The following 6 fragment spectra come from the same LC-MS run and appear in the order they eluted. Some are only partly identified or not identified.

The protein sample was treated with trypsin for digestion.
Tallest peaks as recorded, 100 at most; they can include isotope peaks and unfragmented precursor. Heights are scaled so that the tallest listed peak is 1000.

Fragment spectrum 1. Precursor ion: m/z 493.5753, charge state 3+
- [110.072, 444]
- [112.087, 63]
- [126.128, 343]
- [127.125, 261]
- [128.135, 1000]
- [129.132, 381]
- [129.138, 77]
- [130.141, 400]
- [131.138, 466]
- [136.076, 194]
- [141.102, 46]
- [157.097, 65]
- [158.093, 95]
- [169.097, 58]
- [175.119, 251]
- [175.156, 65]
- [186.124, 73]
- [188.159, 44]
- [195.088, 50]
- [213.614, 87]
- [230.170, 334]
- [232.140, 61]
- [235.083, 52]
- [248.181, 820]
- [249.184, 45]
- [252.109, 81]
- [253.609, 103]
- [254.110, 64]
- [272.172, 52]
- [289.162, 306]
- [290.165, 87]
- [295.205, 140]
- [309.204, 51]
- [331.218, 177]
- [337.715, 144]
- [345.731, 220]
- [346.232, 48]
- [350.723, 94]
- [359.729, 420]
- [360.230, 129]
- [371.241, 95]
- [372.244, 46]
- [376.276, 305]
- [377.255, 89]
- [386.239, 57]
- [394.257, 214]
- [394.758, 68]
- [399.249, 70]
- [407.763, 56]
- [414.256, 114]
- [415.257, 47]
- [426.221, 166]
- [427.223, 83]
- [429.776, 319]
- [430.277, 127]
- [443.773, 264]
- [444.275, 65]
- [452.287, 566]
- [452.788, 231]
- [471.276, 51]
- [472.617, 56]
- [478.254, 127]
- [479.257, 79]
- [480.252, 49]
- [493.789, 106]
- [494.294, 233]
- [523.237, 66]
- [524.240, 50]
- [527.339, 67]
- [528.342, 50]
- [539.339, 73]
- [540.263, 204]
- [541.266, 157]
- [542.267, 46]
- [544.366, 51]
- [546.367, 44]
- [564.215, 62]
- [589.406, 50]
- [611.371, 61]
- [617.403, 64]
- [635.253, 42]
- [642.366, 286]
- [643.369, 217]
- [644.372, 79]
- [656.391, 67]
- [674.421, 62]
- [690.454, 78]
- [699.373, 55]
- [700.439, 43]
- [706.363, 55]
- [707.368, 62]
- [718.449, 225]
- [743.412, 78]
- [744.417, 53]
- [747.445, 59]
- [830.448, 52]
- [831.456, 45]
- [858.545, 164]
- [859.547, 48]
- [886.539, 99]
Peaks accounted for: 175.119 = y1 +R | 232.140 = y2 +G | 289.162 = y3 +G | 426.221 = y4 +H | 213.614 = y4^2 | 540.263 = y5 +N | 331.218 = b1 +[TMT6plex]-T | 478.254 = b2 +M[Oxidation] | 706.363 = b4 +LD | 158.093 = y1-17 | 523.237 = y5-17 | 414.256 = b2-64 | 527.339 = b3-64 | 642.366 = b4-64 | 743.412 = b5-64 | 252.109 = int. HGG | 110.072 = imm. H | 112.087 = imm. R-17 | 230.170 = cleaved tag | 126.128 = reporter ion | 127.125 = reporter ion | 128.135 = reporter ion | 129.132 = reporter ion | 129.138 = reporter ion | 130.141 = reporter ion | 131.138 = reporter ion | 290.165 = y3 13C | 415.257 = b2-64 13C | 427.223 = y4 13C | 479.257 = b2 13C | 524.240 = y5-17 13C | 528.342 = b3-64 13C | 541.266 = y5 13C | 542.267 = y5 13C2 | 643.369 = b4-64 13C | 644.372 = b4-64 13C2 | 707.368 = b4 13C | 744.417 = b5-64 13C
Matches:
1. [TMT6plex]-TM[Oxidation]LDTMNHGGR picked at isotope +1 (confidence 0.99)

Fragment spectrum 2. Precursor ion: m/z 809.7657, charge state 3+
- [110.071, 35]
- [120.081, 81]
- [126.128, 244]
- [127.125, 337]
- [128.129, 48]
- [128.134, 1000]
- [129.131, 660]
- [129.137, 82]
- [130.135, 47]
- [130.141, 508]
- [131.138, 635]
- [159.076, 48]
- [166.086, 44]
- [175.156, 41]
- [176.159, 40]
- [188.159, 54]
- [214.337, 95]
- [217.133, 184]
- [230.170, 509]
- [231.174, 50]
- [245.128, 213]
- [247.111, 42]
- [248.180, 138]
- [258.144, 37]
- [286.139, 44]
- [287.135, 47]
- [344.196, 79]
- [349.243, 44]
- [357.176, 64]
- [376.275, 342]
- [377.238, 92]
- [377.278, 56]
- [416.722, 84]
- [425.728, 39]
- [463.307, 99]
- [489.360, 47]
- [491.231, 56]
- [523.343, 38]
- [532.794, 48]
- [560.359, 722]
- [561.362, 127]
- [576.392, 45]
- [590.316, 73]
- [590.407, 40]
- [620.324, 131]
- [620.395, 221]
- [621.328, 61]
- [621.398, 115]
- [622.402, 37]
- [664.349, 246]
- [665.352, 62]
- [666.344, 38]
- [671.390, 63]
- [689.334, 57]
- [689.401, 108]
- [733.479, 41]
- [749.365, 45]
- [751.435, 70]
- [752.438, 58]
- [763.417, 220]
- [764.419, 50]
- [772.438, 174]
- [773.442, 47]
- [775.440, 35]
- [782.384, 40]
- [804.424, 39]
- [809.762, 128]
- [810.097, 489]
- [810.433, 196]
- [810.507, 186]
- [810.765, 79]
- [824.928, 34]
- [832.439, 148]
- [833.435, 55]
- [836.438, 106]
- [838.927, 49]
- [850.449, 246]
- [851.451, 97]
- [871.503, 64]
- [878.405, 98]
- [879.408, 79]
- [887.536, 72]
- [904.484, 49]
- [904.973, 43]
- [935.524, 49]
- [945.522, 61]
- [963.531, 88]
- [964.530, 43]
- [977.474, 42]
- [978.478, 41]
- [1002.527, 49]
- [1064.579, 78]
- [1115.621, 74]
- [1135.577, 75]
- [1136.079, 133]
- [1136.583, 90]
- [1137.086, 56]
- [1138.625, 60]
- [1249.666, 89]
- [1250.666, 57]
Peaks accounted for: 376.275 = y1 +K[TMT6plex] | 523.343 = y2 +F | 620.395 = y3 +P | 751.435 = y4 +M | 377.238 = b1 +[TMT6plex]-F | 620.324 = b3 +QD | 749.365 = b4 +E | 878.405 = b5 +E | 977.474 = b6 +V | 349.243 = a1 | 120.081 = imm. F | 230.170 = cleaved tag | 126.128 = reporter ion | 127.125 = reporter ion | 128.129 = reporter ion | 128.134 = reporter ion | 129.131 = reporter ion | 129.137 = reporter ion | 130.135 = reporter ion | 130.141 = reporter ion | 131.138 = reporter ion | 231.174 = cleaved tag 13C | 377.278 = y1 13C | 621.328 = b3 13C | 621.398 = y3 13C | 622.402 = y3 13C2 | 752.438 = y4 13C | 879.408 = b5 13C | 978.478 = b6 13C
Matches:
1. [TMT6plex]-FQDEEVQRDVSIMPFK[TMT6plex] picked at isotope +1 (confidence 0.95)

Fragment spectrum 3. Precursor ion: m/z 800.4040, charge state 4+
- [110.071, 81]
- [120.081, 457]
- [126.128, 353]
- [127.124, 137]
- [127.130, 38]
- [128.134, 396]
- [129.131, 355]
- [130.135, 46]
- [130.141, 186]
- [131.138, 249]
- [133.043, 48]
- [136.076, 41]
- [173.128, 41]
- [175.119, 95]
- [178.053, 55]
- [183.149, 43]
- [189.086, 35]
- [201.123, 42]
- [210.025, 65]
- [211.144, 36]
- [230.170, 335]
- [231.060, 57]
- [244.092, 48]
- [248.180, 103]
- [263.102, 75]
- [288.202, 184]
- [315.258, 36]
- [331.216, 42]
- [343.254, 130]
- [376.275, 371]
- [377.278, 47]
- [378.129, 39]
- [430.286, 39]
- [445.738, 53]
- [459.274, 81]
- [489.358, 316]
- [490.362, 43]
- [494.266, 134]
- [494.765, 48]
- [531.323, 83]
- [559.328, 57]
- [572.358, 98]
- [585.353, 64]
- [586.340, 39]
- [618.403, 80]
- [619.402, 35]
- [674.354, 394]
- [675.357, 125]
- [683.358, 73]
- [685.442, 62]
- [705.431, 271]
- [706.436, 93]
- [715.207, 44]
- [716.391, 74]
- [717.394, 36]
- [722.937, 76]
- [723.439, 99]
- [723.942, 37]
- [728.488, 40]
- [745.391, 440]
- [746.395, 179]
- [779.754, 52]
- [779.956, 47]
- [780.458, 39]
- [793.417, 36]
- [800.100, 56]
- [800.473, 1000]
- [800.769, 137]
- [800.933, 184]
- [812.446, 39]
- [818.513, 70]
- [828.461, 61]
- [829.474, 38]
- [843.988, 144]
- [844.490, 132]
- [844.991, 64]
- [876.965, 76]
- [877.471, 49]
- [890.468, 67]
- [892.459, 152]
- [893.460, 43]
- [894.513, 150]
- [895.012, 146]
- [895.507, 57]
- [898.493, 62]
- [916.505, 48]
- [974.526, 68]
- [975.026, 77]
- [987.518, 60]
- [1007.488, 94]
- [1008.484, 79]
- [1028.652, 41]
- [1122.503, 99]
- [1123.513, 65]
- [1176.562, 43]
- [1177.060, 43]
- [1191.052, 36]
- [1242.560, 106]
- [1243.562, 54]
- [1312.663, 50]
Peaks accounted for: 376.275 = y1 +K[TMT6plex] | 489.358 = y2 +L | 618.403 = y3 +E | 705.431 = y4 +S | 818.513 = y5 +I | 1028.652 = y7 +PL | 722.937 = y10^2 +PRY | 779.956 = y11^2 +N | 843.988 = y13^2 +GA | 894.513 = y14^2 +T | 974.526 = y15^2 +C[Carbamidomethyl] | 343.254 = b1 +[TMT6plex]-L | 430.286 = b2 +S | 559.328 = b3 +E | 674.354 = b4 +D | 745.391 = b5 +A | 892.459 = b6 +F | 1007.488 = b7 +D | 1122.503 = b8 +D | 315.258 = a1 | 717.394 = a5 | 173.128 = int. IS-28 | 183.149 = int. PL-28 | 201.123 = int. IS | 211.144 = int. PL | 231.060 = int. DD | 244.092 = int. DQ | 263.102 = int. FD | 378.129 = int. FDD | 120.081 = imm. F | 133.043 = imm. C(cam) | 136.076 = imm. Y | 230.170 = cleaved tag | 126.128 = reporter ion | 127.124 = reporter ion | 127.130 = reporter ion | 128.134 = reporter ion | 129.131 = reporter ion | 130.135 = reporter ion | 130.141 = reporter ion | 131.138 = reporter ion | 377.278 = y1 13C | 490.362 = y2 13C | 619.402 = y3 13C | 675.357 = b4 13C | 706.436 = y4 13C | 723.439 = y10^2 13C | 723.942 = y10^2 13C2 | 746.395 = b5 13C | 780.458 = y11^2 13C | 844.490 = y13^2 13C | 844.991 = y13^2 13C2 | 893.460 = b6 13C | 895.012 = y14^2 13C | 895.507 = y14^2 13C2 | 975.026 = y15^2 13C | 1008.484 = b7 13C | 1123.513 = b8 13C
Matches:
1. [TMT6plex]-LSEDAFDDQC[Carbamidomethyl]TGANPRYPLISELK[TMT6plex] picked at isotope +1 (confidence 0.45)
2. [TMT6plex]-LSEDAFDDQ[Deamidated]C[Carbamidomethyl]TGANPRYPLISELK[TMT6plex] (confidence 0.45)
The extra dalton could be deamidation or an isotope peak.

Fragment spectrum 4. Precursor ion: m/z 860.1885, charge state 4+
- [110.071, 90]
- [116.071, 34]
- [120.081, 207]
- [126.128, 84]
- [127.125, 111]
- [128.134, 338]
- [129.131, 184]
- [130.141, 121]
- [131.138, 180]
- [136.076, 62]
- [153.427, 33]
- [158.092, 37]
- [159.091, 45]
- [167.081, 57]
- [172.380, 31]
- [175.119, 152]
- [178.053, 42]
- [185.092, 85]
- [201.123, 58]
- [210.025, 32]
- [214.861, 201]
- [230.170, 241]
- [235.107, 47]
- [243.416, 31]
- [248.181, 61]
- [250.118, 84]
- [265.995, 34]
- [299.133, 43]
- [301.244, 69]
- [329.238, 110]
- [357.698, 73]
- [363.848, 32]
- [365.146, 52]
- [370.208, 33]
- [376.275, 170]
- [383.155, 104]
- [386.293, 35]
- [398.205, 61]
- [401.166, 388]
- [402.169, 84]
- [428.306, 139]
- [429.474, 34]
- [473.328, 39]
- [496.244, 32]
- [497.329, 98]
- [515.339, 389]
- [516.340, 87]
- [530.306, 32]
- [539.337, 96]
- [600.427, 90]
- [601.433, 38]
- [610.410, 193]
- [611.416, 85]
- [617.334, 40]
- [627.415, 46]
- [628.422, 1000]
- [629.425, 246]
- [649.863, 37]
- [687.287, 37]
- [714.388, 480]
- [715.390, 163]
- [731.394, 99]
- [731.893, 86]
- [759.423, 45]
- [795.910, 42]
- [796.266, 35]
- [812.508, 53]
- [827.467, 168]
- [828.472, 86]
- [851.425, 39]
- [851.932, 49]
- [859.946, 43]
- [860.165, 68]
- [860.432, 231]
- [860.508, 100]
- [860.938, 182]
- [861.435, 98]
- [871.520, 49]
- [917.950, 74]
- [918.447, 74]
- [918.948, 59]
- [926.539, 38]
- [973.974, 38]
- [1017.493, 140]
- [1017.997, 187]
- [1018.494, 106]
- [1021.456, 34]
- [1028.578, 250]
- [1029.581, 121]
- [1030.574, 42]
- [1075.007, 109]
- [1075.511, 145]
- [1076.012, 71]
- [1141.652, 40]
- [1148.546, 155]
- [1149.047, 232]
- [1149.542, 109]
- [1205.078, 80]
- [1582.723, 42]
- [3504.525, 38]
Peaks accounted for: 175.119 = y1 +R | 530.306 = y5 | 617.334 = y6 +S | 714.388 = y7 +P | 357.698 = y7^2 | 827.467 = y8 +L | 926.539 = y9 +V | 649.863 = y12^2 +RES | 731.394 = y13^2 +Y | 795.910 = y14^2 +E | 917.950 = y16^2 +DE | 1017.493 = y18^2 +AQ | 1075.007 = y19^2 +D | 1148.546 = y20^2 +F | 1205.078 = y21^2 +I | 329.238 = b1 +[TMT6plex]-V | 428.306 = b2 +V | 515.339 = b3 +S | 628.422 = b4 +L | 812.508 = b6 +PS | 1028.578 = b8 +TD | 1141.652 = b9 +I | 158.092 = y1-17 | 851.425 = y15-18^2 | 851.932 = y15-17^2 | 497.329 = b3-18 | 610.410 = b4-18 | 301.244 = a1 | 600.427 = a4 | 859.946 = precursor^4 | 167.081 = int. PS-18 | 185.092 = int. PS | 201.123 = int. SL | 299.133 = int. PSN | 398.205 = int. PSNV | 401.166 = int. PSTD | 120.081 = imm. F | 136.076 = imm. Y | 230.170 = cleaved tag | 126.128 = reporter ion | 127.125 = reporter ion | 128.134 = reporter ion | 129.131 = reporter ion | 130.141 = reporter ion | 131.138 = reporter ion | 402.169 = int. PSTD 13C | 516.340 = b3 13C | 601.433 = a4 13C | 611.416 = b4-18 13C | 629.425 = b4 13C | 715.390 = y7 13C | 731.893 = y13^2 13C | 828.472 = y8 13C | 918.447 = y16^2 13C | 918.948 = y16^2 13C2 | 1017.997 = y18^2 13C | 1018.494 = y18^2 13C2 | 1029.581 = b8 13C | 1075.511 = y19^2 13C | 1076.012 = y19^2 13C2 | 1149.047 = y20^2 13C | 1149.542 = y20^2 13C2
Matches:
1. [TMT6plex]-VVSLPSTDIFDAQDEEYRESVLPSNVAAR picked at isotope +1 (confidence 0.99)

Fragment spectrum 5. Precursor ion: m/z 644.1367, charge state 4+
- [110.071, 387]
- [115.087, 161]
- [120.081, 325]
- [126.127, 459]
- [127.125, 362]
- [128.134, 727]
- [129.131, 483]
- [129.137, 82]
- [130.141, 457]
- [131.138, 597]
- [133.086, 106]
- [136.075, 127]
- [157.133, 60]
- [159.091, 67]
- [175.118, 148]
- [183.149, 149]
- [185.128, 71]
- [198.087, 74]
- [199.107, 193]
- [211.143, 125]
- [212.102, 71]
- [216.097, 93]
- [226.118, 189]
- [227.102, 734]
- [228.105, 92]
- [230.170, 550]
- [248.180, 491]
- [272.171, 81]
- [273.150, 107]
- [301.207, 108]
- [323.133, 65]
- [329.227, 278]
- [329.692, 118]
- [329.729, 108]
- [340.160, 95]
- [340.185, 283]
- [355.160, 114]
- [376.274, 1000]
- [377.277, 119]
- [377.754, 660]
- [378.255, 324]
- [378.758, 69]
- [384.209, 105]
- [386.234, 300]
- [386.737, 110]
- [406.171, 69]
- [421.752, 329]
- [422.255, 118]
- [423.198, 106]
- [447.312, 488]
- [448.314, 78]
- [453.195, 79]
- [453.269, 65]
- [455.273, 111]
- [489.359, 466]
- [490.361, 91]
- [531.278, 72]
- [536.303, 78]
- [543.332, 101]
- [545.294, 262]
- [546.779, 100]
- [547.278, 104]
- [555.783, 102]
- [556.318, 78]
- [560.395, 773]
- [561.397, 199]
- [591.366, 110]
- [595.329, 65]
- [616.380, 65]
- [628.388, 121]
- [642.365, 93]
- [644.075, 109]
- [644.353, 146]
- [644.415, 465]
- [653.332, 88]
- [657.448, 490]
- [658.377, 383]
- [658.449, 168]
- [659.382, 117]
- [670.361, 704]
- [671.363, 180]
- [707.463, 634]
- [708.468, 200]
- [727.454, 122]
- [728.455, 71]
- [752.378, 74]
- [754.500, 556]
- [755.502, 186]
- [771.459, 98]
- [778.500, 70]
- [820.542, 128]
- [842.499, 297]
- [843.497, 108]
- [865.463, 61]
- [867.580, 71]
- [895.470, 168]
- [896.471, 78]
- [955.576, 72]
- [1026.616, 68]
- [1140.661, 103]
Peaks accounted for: 376.274 = y1 +K[TMT6plex] | 447.312 = y2 +A | 560.395 = y3 +L | 657.448 = y4 +P | 329.227 = y4^2 | 754.500 = y5 +P | 377.754 = y5^2 | 867.580 = y6 +L | 301.207 = b1 +[TMT6plex]-A | 545.294 = b3 +PM[Oxidation] | 658.377 = b4 +I | 771.459 = b5 +L | 842.499 = b6 +A | 955.576 = b7 +L | 1026.616 = b8 +A | 1140.661 = b9 +N | 707.463 = b5-64 | 778.500 = b6-64 | 340.185 = int. PEI | 453.195 = int. PEPE | 453.269 = int. PEIL | 230.170 = cleaved tag | 126.127 = reporter ion | 127.125 = reporter ion | 128.134 = reporter ion | 129.131 = reporter ion | 129.137 = reporter ion | 130.141 = reporter ion | 131.138 = reporter ion | 329.729 = y4^2 13C | 377.277 = y1 13C | 378.255 = y5^2 13C | 378.758 = y5^2 13C2 | 448.314 = y2 13C | 561.397 = y3 13C | 658.449 = y4 13C | 659.382 = b4 13C | 708.468 = b5-64 13C | 755.502 = y5 13C | 843.497 = b6 13C
Matches:
1. [TMT6plex]-APM[Oxidation]ILALANPEPEILPPLAK[TMT6plex] picked at isotope +1 (confidence 0.98)

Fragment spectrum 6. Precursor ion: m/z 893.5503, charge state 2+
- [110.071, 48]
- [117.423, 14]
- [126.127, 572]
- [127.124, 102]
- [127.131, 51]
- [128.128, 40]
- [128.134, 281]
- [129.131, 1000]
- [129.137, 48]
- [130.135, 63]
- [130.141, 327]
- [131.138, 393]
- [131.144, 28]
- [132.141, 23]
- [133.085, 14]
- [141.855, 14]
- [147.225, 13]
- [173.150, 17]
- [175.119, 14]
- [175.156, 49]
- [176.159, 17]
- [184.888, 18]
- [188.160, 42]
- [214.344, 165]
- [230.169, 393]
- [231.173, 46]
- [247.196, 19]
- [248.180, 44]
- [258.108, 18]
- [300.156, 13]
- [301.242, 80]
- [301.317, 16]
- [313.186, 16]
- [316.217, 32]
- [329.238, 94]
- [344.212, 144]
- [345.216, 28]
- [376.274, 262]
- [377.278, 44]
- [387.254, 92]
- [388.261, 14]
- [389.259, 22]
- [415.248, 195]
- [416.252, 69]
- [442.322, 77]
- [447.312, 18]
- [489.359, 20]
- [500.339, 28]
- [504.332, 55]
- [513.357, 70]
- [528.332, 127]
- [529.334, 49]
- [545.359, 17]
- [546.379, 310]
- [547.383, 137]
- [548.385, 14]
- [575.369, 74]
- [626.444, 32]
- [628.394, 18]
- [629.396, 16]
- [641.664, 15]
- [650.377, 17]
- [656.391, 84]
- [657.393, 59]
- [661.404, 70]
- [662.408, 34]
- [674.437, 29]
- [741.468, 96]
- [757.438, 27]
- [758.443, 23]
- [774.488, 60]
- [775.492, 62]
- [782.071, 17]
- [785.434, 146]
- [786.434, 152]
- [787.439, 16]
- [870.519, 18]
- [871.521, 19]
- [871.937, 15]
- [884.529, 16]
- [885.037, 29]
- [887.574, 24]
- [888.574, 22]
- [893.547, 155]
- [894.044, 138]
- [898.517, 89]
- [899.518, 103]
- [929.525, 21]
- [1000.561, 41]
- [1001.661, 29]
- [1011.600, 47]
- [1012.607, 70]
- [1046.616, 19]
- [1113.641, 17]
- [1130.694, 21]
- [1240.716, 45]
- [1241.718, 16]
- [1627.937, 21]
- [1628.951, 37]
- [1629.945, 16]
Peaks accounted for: 376.274 = y1 +K[TMT6plex] | 489.359 = y2 +I | 546.379 = y3 +G | 661.404 = y4 +D | 774.488 = y5 +I | 887.574 = y6 +I | 344.212 = b1 +[TMT6plex]-N | 415.248 = b2 +A | 528.332 = b3 +L | 656.391 = b4 +Q | 785.434 = b5 +E | 898.517 = b6 +L | 1011.600 = b7 +I | 316.217 = a1 | 387.254 = a2 | 500.339 = a3 | 628.394 = a4 | 757.438 = a5 | 870.519 = a6 | 884.529 = precursor-17^2 | 258.108 = int. QE | 313.186 = int. ALQ | 230.169 = cleaved tag | 126.127 = reporter ion | 127.124 = reporter ion | 127.131 = reporter ion | 128.128 = reporter ion | 128.134 = reporter ion | 129.131 = reporter ion | 129.137 = reporter ion | 130.135 = reporter ion | 130.141 = reporter ion | 131.138 = reporter ion | 131.144 = reporter ion | 132.141 = reporter ion 13C | 231.173 = cleaved tag 13C | 345.216 = b1 13C | 377.278 = y1 13C | 416.252 = b2 13C | 529.334 = b3 13C | 547.383 = y3 13C | 548.385 = y3 13C2 | 629.396 = a4 13C | 657.393 = b4 13C | 662.408 = y4 13C | 758.443 = a5 13C | 775.492 = y5 13C | 786.434 = b5 13C | 787.439 = b5 13C2 | 871.521 = a6 13C | 885.037 = precursor-17^2 13C | 888.574 = y6 13C | 899.518 = b6 13C | 1012.607 = b7 13C
Matches:
1. [TMT6plex]-NALQELIIDGIK[TMT6plex] picked at isotope +1 (confidence 0.99)